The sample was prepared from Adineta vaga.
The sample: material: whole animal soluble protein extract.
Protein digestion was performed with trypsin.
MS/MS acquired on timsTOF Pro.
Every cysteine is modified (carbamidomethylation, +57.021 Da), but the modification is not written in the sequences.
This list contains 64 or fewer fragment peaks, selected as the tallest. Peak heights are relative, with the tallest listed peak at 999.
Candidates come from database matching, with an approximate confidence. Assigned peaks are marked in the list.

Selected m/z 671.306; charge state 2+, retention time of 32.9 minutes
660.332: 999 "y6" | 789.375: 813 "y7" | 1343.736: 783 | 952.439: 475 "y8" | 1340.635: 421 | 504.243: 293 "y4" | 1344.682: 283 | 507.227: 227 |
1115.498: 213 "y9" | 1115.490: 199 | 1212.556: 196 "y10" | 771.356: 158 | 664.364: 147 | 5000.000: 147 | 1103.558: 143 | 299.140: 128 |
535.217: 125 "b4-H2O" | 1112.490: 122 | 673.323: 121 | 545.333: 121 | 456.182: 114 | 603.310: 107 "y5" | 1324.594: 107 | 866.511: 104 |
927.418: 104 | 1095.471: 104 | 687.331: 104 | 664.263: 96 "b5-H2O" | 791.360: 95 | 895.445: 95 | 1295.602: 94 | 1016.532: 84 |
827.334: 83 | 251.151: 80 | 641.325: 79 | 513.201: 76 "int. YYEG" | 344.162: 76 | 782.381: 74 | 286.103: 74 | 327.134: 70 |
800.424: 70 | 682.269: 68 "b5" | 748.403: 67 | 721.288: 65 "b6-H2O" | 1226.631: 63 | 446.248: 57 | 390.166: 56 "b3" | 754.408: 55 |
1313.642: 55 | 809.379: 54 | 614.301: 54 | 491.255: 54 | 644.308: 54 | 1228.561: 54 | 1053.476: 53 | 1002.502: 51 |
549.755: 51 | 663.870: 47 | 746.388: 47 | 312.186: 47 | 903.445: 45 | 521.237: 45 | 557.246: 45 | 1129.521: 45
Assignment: EPYYEGVEEAR
Match confidence: confident, 99%
Mods: none; Molecular formula: C59H84N14O22; Theoretical neutral mass: 1340.5885 Da; Intensity explained: 39%; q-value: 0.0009; Neutral mass: 1340.597 Da; Residues the ladder does not order: E8-R11